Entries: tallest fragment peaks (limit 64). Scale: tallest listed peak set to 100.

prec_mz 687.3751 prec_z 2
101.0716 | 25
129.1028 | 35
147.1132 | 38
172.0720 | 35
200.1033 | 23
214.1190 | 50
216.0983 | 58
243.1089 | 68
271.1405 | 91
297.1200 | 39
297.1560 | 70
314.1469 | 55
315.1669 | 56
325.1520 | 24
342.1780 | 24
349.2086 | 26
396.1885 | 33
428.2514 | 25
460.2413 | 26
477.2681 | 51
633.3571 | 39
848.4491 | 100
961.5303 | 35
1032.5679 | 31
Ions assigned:
| m/z | ion |
|---|---|
| 147.1132 | y1 |
| 349.2086 | y3 |
| 477.2681 | y4 |
| 633.3571 | y6 |
| 848.4491 | y8 |
| 961.5303 | y9 |
| 1032.5679 | y10 |
| 214.1190 | b2 |
| 271.1405 | b3 |
| 342.1780 | b4 |
| 129.1028 | y1-18 |
| 460.2413 | y4-17 |
| 325.1520 | b4-17 |
| 396.1885 | b5-17 |
| 172.0720 | internal NG |
| 200.1033 | internal GAA |
| 216.0983 | internal SQ |
| 243.1089 | internal NGA |
| 314.1469 | internal NGAA |
| 101.0716 | Imm-Q |
Hits:
1. VNGAAISQGVQTTK (very strong)
Elemental formula: C57H100N18O21 | Calculated monoisotopic mass: 1372.7310 Da | Share of listed intensity explained: 82% | Cleavages seen: 9 of 13 | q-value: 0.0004 | Organism: Equus caballus | Precursor neutral mass: 1372.736 Da

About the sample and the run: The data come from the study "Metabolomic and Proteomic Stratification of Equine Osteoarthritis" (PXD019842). The origin of the sample is Equus caballus. Sample details: material: synovial fluid; extract: native (no depletion). Digest: trypsin. Tandem mass spectra were obtained on Q Exactive.